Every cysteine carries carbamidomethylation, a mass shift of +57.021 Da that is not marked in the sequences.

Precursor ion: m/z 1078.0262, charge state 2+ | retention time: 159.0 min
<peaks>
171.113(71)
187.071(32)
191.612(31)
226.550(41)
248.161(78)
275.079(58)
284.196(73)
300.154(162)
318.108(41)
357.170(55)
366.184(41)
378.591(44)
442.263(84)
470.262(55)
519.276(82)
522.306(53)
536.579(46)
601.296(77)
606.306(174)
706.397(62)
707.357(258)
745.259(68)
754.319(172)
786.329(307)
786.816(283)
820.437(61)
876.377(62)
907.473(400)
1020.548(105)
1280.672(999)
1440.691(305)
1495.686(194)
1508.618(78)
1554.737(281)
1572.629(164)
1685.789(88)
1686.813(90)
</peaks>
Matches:
- GLLGEMNCPYLSLTSGDVTK (very high)
Chemical formula: C92H151N23O32S2; Precursor mass error: +1.9 ppm; Explained intensity: 65%; Bonds covered: 13 of 19; From protein: Protein FAM98A (FAM98A, Q8NCA5); Location: 81-100; Protein's organism: Homo sapiens; Precursor neutral mass: 2154.038 Da
Interpreted peaks: y(2) (248.161) | y(5) (519.276) | y(6) (606.306) | y(7) (707.357) | y(8) (820.437) | y(9) (907.473) | y(10) (1020.548) | y(12) (1280.672) | y(13) (1440.691) | y(14) (1554.737) | y(15) (1685.789) | b(2) (171.113) | b(3) (284.196) | b(5) (470.262) | b(6) (601.296) | a(5) (442.263) | GE internal (187.071) | NC internal (275.079) | LGE internal (300.154)

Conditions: Sampled organism(s): Homo sapiens. Acquired with HCD fragmentation.